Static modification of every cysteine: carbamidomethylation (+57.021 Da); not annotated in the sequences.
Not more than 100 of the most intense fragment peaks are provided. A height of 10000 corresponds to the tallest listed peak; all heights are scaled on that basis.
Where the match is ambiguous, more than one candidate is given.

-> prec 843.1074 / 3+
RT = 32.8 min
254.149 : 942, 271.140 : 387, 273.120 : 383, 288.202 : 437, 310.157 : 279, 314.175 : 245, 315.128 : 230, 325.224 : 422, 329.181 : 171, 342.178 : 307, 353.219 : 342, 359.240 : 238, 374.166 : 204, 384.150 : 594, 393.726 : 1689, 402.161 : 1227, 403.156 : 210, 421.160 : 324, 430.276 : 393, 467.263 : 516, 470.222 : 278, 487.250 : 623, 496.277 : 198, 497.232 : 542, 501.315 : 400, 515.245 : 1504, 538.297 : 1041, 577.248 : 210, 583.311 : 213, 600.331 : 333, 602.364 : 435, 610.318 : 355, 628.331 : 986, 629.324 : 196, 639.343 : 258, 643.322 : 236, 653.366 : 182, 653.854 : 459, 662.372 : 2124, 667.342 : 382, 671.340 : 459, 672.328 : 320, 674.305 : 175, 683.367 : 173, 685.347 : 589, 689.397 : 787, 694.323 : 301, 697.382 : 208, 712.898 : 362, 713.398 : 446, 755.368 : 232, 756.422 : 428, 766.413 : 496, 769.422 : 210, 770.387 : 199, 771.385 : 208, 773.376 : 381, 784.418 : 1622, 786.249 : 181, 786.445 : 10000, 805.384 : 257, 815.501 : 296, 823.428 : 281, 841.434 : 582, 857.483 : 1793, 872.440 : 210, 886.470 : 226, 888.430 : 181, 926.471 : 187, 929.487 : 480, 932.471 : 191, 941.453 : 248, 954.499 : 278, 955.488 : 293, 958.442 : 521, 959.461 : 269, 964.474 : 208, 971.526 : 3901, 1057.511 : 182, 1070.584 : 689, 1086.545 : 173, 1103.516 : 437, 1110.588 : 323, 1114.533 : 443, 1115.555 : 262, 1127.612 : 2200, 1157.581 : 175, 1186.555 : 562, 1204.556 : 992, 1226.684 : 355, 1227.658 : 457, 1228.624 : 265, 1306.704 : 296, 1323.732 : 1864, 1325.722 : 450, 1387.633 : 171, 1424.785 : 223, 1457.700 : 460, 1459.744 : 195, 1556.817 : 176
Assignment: SGGAEILGVGMMTPVGVNAPSTAAAIR
Reliability: near certain, 99%
Modified residues: none; Matched intensity: 80%; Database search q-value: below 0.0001; From protein: Beta-ketoacyl synthase N-terminal domain-containing protein (MXAN_2097, Q1DAJ8); Order taken from the database: S1-A4, I26-R27
Labelled peaks: 288.202 is y2 | 359.240 is y3 | 430.276 is y4 | 501.315 is y5 | 602.364 is y6 | 689.397 is y7 | 786.445 is y8 | 393.726 is y8(2+) | 857.483 is y9 | 971.526 is y10 | 1070.584 is y11 | 1127.612 is y12 | 1226.684 is y13 | 1323.732 is y14 | 662.372 is y14(2+) | 1424.785 is y15 | 712.898 is y15(2+) | 872.440 is y18(2+) | 273.120 is b4 | 402.161 is b5 | 515.245 is b6 | 628.331 is b7 | 685.347 is b8 | 784.418 is b9 | 841.434 is b10 | 1103.516 is b12 | 1204.556 is b13 | 1457.700 is b16 | 769.422 is y8-17 | 954.499 is y10-17 | 1110.588 is y12-17 | 1306.704 is y14-17 | 653.366 is y14-18(2+) | 653.854 is y14-17(2+) | 384.150 is b5-18 | 497.232 is b6-18 | 610.318 is b7-18 | 667.342 is b8-18 | 766.413 is b9-18 | 823.428 is b10-18 | 1186.555 is b13-18 | 374.166 is a5 | 487.250 is a6 | 600.331 is a7 | 756.422 is a9 | 254.149 is internal-PVG | 271.140 is internal-GVN | 315.128 is internal-GGAE | 342.178 is internal-GVNA | 353.219 is internal-PVGV | 421.160 is internal-GMMT | 467.263 is internal-PVGVN | 538.297 is internal-PVGVNA | 713.398 is y15(2+) M+1

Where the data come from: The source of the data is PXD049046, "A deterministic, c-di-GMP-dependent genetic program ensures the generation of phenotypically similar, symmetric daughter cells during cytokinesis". The sample comes from Myxococcus xanthus. Experimental condition: material: cells; treatment: biotin 100 µM and cephalexin 35 µg/ml; time: 4 h; medium: 1% CTT liquid medium; extract: streptavidin enrichment of biotinylated proteins, on-bead tryptic digest. The sample was digested using trypsin. The instrument was Orbitrap Exploris 480, and the fragmentation method was HCD.